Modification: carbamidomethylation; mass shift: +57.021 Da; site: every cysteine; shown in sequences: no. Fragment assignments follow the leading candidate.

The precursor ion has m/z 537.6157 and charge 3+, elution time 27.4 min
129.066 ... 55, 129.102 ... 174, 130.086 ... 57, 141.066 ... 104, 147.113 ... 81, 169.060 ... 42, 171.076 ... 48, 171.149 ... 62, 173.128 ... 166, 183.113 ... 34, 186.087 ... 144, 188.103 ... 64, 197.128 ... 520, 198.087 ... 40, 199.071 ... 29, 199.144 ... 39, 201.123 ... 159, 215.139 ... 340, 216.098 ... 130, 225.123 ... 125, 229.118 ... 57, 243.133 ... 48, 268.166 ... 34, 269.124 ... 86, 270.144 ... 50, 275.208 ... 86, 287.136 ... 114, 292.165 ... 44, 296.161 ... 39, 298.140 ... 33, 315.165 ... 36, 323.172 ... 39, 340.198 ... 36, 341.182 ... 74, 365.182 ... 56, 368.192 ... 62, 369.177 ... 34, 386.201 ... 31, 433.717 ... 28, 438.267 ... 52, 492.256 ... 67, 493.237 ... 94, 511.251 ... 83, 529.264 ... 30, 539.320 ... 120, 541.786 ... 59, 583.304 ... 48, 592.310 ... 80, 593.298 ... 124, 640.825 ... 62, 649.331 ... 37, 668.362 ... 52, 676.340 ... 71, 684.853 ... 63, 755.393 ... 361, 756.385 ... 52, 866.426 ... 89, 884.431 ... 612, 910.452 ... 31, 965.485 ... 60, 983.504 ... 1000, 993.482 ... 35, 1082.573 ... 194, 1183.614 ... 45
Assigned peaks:
983.504 y8
884.431 y7
755.393 y6
215.139 a2
1082.573 y9
129.102 y1-H2O
173.128 int TV-CO
201.123 int TV
186.087 int AN
216.098 int NT
225.123 b2-H2O
539.320 y4
287.136 int ANT
866.426 y7-H2O
275.208 y2
269.124 int ANT-H2O
511.251 b5-H2O
147.113 y1
592.310 y10²⁺
676.340 y12-NH3²⁺
492.256 y8²⁺
188.103 int NT-CO
684.853 y12²⁺
640.825 y11-NH3²⁺
171.149 int VV-CO
965.485 y8-H2O
541.786 y9²⁺
229.118 int VE
130.086 y1-NH3
438.267 y3
668.362 y5
243.133 b2
583.304 y10-H2O²⁺
1183.614 y10
292.165 int YK
198.087 int NT-H2O
296.161 b3-H2O
199.144 int VV
649.331 y11²⁺
315.165 int NTV
183.113 int TV-H2O
386.201 int ANTV
529.264 b5
433.717 y7-H2O²⁺
First choice: ELANTVVESETYKK
Match confidence: 0.99
Elemental formula: C70H115N17O26 | Calculated monoisotopic mass: 1609.8199 Da | Intensity explained: 78% | Backbone bonds with an ion: 12 of 13 | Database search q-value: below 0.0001 | Organism: Sordaria macrospora | Precursor neutral mass: 1609.825 Da | Residues the ladder does not order: E1-L2

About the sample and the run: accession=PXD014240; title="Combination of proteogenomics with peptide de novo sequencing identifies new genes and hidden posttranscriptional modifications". Organism(s): Sordaria macrospora. The sample: strain: R19027 (wild type); genotype: wild type; genome: PRJNA391581; material: mycelium; time: 7 days; medium: BMM liquid medium; method: trypsin digestion, pH 8. Protein cleavage by trypsin.